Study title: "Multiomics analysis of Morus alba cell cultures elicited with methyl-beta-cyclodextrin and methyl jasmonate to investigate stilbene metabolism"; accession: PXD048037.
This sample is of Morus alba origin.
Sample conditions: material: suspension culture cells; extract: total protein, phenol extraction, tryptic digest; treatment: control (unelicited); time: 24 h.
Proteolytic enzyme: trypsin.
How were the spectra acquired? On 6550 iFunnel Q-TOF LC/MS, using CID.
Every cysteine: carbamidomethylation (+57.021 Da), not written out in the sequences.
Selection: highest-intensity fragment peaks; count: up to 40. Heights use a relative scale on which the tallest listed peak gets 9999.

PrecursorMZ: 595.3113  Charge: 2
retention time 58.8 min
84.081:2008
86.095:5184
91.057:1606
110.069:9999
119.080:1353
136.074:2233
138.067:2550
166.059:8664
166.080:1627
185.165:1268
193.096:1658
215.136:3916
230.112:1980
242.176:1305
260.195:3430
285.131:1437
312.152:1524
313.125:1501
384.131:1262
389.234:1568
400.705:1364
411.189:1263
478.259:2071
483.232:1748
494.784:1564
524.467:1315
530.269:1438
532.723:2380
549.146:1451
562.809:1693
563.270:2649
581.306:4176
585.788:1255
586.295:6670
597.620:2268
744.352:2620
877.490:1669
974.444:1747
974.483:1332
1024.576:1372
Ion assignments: no assignments
Sequence: no reliable match
Neutral mass: 1188.608 Da